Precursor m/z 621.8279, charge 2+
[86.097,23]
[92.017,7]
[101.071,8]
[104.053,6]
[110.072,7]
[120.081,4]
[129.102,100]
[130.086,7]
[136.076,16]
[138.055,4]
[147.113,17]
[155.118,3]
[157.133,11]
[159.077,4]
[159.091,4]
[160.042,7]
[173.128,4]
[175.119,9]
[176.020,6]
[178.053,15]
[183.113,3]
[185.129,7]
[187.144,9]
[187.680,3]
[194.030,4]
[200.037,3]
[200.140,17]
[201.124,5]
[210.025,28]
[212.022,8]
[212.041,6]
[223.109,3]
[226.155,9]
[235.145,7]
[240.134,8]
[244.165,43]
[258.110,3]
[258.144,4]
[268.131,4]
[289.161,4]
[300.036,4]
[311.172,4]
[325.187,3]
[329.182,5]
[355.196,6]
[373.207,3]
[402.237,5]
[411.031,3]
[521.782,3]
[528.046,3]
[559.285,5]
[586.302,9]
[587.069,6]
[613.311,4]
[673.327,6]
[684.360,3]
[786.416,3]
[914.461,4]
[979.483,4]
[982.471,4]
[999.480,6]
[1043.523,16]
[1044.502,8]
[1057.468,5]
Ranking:
  AKEQLNWEPK | 0.99
Mass error: +0.7 ppm
Matched intensity: 55%
Residues the ladder does not order: none
Peaks accounted for:
m/z 147.113: y1+
m/z 244.165: y2+
m/z 373.207: y3+
m/z 559.285: y4+
m/z 673.327: y5+
m/z 786.416: y6+
m/z 914.461: y7+
m/z 1043.523: y8+
m/z 586.302: y9++
m/z 200.140: b2+
m/z 329.182: b3+
m/z 684.360: b6+
m/z 999.480: b8+
m/z 129.102: y1-H2O+
m/z 130.086: y1-NH3+
m/z 226.155: y2-H2O+
m/z 355.196: y3-H2O+
m/z 183.113: b2-NH3+
m/z 311.172: b3-H2O+
m/z 982.471: b8-NH3+
m/z 613.311: precursor-NH3++
m/z 86.097: imm. L/I
m/z 101.071: imm. Q
m/z 159.091: imm. W

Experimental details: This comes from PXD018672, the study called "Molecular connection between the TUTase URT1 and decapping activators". The biological source of the sample is Arabidopsis thaliana. Cleaved with trypsin.